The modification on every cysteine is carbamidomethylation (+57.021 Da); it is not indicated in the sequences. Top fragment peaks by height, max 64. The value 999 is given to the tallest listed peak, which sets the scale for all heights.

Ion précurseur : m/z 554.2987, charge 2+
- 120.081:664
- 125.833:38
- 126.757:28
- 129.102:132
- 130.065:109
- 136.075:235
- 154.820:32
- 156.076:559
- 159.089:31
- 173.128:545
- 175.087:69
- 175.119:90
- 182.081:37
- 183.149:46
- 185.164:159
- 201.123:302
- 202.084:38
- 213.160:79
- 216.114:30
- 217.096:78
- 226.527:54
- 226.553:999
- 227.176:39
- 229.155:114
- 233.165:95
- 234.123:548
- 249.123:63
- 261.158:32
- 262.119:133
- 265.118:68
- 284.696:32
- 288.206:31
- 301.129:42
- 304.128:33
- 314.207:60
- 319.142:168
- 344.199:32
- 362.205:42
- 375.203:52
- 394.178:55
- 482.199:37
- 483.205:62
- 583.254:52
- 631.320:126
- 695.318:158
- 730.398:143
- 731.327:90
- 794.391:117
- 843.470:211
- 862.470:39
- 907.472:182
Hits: {"TVLVM(+15.99)EMIR": 0.55, "TVLVMEM(+15.99)IR": 0.45}
The peaks do not settle the modification site.
Measured neutral mass: 1106.583 Da
Ions assigned under the best match:
173.128 → a2
175.119 → y1
201.123 → b2
288.206 → y2
314.207 → b3
631.320 → y5-CH4SO
695.318 → y5
794.391 → y6
843.470 → y7-CH4SO
907.472 → y7

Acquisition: Source species: Fervidobacterium changbaicum. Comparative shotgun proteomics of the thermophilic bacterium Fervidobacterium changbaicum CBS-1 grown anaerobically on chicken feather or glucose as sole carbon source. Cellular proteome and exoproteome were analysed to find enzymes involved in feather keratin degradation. The sample: strain: CBS-1; genome: CP026721. Proteolytic enzyme: trypsin. Acquired on Orbitrap Exploris 480.